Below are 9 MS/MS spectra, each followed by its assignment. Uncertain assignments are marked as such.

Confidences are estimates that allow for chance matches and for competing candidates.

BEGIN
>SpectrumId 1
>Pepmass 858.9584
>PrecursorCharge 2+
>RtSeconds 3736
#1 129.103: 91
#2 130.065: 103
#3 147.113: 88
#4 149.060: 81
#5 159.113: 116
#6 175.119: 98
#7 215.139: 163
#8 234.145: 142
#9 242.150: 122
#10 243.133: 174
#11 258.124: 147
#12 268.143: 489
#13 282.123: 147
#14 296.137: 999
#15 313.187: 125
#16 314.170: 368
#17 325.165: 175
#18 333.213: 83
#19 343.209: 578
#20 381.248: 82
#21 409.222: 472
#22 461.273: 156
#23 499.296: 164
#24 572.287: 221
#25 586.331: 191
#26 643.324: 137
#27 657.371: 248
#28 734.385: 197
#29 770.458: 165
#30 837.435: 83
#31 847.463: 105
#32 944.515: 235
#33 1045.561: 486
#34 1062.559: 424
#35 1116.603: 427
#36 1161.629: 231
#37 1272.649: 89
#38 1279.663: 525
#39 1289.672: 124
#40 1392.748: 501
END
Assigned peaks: 147.113 (y1 +K), 234.145 (y2 +S), 333.213 (y3 +V), 461.273 (y4 +Q), 734.385 (y6 +C(+57.02)I), 847.463 (y7 +I), 1062.559 (y9 +SQ), 1161.629 (y10 +V), 243.133 (b2 +EL), 314.170 (b3 +A), 129.103 (y1-H2O), 1272.649 (y11-NH3), 215.139 (a2), 313.187 (internal ALQ)
Candidates, best first:
  ELALQVSQIC(+57.02)IQVSK at M+1, probability 70%
  ELALQ(+0.98)VSQIC(+57.02)IQVSK, probability 15%

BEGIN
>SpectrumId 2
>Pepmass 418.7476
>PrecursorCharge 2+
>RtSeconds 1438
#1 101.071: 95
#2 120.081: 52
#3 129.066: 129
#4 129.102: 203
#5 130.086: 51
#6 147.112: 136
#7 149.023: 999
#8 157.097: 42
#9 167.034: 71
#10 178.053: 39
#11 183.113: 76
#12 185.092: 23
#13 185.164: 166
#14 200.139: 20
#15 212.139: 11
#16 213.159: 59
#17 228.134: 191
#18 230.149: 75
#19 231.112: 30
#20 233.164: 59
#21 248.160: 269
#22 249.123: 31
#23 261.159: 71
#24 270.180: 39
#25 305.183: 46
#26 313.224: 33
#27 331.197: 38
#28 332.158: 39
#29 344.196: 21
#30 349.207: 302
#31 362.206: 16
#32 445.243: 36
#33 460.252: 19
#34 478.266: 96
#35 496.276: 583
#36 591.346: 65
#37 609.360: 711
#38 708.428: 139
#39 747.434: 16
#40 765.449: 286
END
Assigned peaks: 147.112 (y1 +K), 248.160 (y2 +T), 349.207 (y3 +T), 496.276 (y4 +F), 609.360 (y5 +I), 305.183 (y5 2+), 708.428 (y6 +V), 765.449 (y7 +G), 129.066 (b2 +AG), 228.134 (b3 +V), 129.102 (y1-H2O), 130.086 (y1-NH3), 230.149 (y2-H2O), 331.197 (y3-H2O), 478.266 (y4-H2O), 591.346 (y5-H2O), 747.434 (y7-H2O), 101.071 (a2), 200.139 (a3), 157.097 (internal GV), 185.164 (internal VI-CO), 213.159 (internal VI), 231.112 (internal FT-H2O), 233.164 (internal IF-CO), 249.123 (internal FT), 261.159 (internal IF), 270.180 (internal GVI), 344.196 (internal IFT-H2O), 362.206 (internal IFT), 120.081 (imm F)
Candidates, best first:
  AGVIFTTK, probability 99%

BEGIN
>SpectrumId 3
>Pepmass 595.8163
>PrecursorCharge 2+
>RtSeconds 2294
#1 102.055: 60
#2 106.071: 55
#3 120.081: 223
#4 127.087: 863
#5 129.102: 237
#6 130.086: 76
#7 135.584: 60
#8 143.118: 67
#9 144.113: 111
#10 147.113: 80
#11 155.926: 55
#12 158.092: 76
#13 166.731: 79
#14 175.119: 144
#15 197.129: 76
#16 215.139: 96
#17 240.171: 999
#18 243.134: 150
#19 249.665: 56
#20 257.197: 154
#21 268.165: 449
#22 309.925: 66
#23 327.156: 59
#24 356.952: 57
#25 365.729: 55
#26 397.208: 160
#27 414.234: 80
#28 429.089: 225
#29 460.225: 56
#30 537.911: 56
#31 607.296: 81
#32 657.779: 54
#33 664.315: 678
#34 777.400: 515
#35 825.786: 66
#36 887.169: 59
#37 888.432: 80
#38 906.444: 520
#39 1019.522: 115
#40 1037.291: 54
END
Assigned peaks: 175.119 (y1 +R), 460.225 (y4 +NGN), 607.296 (y5 +F), 664.315 (y6 +G), 777.400 (y7 +I), 906.444 (y8 +E), 1019.522 (y9 +L), 414.234 (b3 +(+43.01)-KLE), 158.092 (y1-NH3), 888.432 (y8-H2O), 268.165 (b2-NH3), 397.208 (b3-NH3), 144.113 (a1), 257.197 (a2), 215.139 (internal LE-CO), 243.134 (internal LE), 102.055 (imm E), 120.081 (imm F)
Candidates, best first:
  (+43.01)-KLEIGFNGNR, probability 99%

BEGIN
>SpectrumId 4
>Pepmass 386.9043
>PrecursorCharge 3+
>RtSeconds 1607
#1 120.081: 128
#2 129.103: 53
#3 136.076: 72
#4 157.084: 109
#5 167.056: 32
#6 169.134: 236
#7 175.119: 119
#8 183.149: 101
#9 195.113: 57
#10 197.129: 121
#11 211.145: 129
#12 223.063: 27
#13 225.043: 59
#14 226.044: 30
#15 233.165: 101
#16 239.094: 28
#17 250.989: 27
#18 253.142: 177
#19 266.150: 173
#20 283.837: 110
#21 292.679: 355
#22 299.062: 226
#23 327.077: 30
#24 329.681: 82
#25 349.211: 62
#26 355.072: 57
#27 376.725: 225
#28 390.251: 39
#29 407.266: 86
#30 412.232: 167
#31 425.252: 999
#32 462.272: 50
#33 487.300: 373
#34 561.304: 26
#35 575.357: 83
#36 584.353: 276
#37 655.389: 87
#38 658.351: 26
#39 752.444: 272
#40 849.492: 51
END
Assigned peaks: 175.119 (y1 +R), 487.300 (y4 +PSK), 584.353 (y5 +P), 292.679 (y5 2+), 655.389 (y6 +A), 752.444 (y7 +P), 376.725 (y7 2+), 849.492 (y8 +P), 425.252 (y8 2+), 283.837 (y8 3+), 349.211 (y10 3+ +PV), 211.145 (b2 +LP), 407.266 (b4 +VP), 575.357 (b6 +PA), 183.149 (a2), 169.134 (internal PV-CO), 195.113 (internal PP), 197.129 (internal PV), 266.150 (internal PPA), 462.272 (internal PVPPA)
Candidates, best first:
  LPVPPAPPSKR, probability 99%

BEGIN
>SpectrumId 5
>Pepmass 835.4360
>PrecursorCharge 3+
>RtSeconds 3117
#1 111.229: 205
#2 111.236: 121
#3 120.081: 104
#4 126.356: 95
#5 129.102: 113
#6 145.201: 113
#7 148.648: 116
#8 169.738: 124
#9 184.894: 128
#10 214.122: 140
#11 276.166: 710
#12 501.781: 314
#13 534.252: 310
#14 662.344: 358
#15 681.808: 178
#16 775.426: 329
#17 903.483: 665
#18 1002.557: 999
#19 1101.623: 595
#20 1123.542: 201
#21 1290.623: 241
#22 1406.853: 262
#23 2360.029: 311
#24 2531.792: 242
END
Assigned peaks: 276.166 (y2 +TR), 534.252 (y4 +EE), 662.344 (y5 +K), 775.426 (y6 +I), 903.483 (y7 +Q), 1002.557 (y8 +V), 501.781 (y8 2+), 1101.623 (y9 +V), 214.122 (b2 +VN), 120.081 (imm F)
Candidates, best first:
  VNEGEKVFEEEIVVQIKEETR, probability 90%

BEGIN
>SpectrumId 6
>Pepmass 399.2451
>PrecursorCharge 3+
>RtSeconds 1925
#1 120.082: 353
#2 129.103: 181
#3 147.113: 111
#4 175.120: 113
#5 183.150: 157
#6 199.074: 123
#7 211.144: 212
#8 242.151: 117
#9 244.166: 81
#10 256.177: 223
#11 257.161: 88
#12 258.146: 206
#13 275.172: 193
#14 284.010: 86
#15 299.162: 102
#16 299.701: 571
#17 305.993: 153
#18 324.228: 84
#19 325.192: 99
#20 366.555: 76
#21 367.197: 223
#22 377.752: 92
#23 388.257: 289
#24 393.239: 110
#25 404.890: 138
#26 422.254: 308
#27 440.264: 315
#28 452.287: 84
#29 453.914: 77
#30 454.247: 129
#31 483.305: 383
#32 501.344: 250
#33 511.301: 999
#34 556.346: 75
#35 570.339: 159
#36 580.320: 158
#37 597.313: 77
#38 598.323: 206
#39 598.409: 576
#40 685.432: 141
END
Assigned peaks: 147.113 (y1 +K), 275.172 (y2 +Q), 388.257 (y3 +I), 501.344 (y4 +L), 299.701 (y5 2+ +P), 685.432 (y6 +S), 422.254 (y8 2+ +SA), 256.177 (b2 +RV), 440.264 (b4 +PS), 511.301 (b5 +A), 129.103 (y1-H2O), 257.161 (y2-H2O), 258.146 (y2-NH3), 580.320 (b6-H2O), 483.305 (a5), 393.239 (prec-H2O 3+), 183.150 (internal PL-CO), 211.144 (internal PL), 242.151 (internal IQ), 324.228 (internal PLI), 452.287 (internal PLIQ)
Candidates, best first:
  RVPSASPLIQK, probability 99%

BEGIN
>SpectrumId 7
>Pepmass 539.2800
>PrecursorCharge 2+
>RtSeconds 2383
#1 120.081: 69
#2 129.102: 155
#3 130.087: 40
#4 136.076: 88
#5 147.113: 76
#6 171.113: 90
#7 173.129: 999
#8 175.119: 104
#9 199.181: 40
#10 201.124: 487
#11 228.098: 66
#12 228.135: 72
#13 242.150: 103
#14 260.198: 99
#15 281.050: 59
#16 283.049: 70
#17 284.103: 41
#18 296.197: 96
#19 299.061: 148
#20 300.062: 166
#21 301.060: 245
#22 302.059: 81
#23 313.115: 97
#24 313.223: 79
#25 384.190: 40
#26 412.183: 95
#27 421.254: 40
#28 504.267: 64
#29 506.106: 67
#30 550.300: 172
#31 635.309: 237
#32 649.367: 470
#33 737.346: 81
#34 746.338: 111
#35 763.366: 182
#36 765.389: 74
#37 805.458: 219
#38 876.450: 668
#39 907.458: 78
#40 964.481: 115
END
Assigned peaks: 147.113 (y1 +K), 260.198 (y2 +L), 504.267 (y4 +DE), 635.309 (y5 +M), 763.366 (y6 +Q), 876.450 (y7 +L), 201.124 (b2 +TV), 129.102 (y1-H2O), 130.087 (y1-NH3), 746.338 (y6-NH3), 296.197 (b3-H2O), 173.129 (a2), 242.150 (internal LQ)
Candidates, best first:
  TVLQMDELK at M+1, probability 90%

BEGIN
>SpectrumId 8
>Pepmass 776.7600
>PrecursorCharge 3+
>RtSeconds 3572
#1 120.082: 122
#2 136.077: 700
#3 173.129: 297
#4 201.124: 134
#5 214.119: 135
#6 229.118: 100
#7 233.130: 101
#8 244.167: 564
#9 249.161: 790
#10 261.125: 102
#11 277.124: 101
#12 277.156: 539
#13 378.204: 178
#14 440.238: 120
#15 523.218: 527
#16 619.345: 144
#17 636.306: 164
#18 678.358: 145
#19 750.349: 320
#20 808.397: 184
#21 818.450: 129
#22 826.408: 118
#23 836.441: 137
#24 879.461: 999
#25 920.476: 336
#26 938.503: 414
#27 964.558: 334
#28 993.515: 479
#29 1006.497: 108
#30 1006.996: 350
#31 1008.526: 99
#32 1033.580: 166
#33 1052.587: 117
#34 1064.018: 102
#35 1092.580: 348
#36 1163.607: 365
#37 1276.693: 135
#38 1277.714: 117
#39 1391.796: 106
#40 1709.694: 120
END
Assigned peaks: 244.167 (y2 +PK), 619.345 (y5 +FDI), 879.461 (y7 +PY), 440.238 (y7 2+), 993.515 (y8 +N), 1092.580 (y9 +V), 1163.607 (y10 +A), 1276.693 (y11 +I), 277.156 (b2 +IY), 378.204 (b3 +T), 938.503 (b8), 808.397 (b7-NH3), 920.476 (b8-H2O), 1033.580 (b9-H2O), 249.161 (a2), 201.124 (internal DI-CO), 214.119 (internal VN), 229.118 (internal DI), 233.130 (internal PY-CO), 261.125 (internal PY), 523.218 (internal PYFD), 636.306 (internal PYFDI), 120.082 (imm F), 136.077 (imm Y)
Candidates, best first:
  IYTYVANILIAVNPYFDIPK at M+1, probability 80%
  IYTYVAN(+0.98)ILIAVNPYFDIPK, probability 10%

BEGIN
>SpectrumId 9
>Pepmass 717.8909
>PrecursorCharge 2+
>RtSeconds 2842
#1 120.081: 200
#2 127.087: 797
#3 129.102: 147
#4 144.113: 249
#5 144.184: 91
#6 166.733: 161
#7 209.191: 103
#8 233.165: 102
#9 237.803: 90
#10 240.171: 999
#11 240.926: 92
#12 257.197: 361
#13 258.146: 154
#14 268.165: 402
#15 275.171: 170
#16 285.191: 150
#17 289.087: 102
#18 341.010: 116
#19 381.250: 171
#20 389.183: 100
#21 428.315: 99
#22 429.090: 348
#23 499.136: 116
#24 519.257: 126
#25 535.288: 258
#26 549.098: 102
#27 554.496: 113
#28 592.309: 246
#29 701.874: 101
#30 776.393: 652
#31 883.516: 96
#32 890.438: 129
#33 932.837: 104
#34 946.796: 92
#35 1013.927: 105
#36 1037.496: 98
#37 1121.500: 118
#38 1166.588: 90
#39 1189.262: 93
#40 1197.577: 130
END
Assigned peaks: 275.171 (y2 +QK), 535.288 (y4 +PY), 592.309 (y5 +G), 776.393 (y7 +PS), 890.438 (y8 +N), 1037.496 (y9 +F), 519.257 (y9 2+), 285.191 (b2 +(+43.01)-KL), 129.102 (y1-H2O), 258.146 (y2-NH3), 268.165 (b2-NH3), 381.250 (b3-NH3), 144.113 (a1), 257.197 (a2), 389.183 (internal PYQ), 120.081 (imm F)
Candidates, best first:
  (+43.01)-KLLFNPSGPYQK, probability 95%

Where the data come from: Organism: Homo sapiens. Cleavage enzyme: trypsin. Fragmented using HCD.